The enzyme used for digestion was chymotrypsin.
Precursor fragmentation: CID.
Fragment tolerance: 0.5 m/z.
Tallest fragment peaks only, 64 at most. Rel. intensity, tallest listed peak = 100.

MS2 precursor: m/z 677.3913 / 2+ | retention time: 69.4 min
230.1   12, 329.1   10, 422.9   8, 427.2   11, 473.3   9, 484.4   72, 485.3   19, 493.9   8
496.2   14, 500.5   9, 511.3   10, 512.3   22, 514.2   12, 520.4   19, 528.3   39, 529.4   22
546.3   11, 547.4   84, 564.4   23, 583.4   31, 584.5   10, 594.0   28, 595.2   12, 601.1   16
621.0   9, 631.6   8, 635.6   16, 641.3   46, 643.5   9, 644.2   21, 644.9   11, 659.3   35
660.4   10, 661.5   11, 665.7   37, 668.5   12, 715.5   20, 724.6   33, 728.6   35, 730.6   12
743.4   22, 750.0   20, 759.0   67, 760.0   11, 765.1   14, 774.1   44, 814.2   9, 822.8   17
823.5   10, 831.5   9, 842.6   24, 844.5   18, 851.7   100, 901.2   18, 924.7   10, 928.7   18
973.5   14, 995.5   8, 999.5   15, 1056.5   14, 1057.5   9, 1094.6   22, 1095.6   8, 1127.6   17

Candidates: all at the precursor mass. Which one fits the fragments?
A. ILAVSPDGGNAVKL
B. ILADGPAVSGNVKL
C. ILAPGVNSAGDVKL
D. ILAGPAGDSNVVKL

Pick D, ILAGPAGDSNVVKL. The b and y ions that match come to 10 for A, 8 for B, 9 for C and 12 for D.

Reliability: near certain, 99%
Annotated peaks: 659.3 y(6), 774.1 y(7) +D, 831.5 y(8) +G, 999.5 y(10) +PA, 500.5 y(10)++, 1056.5 y(11) +G, 1127.6 y(12) +A, 564.4 y(12)++, 621.0 y(13)++ +L, 995.5 b(11), 1094.6 b(12) +V, 668.5 p-H2O++, 660.4 y(6) 13C, 1057.5 y(11) 13C, 1095.6 b(12) 13C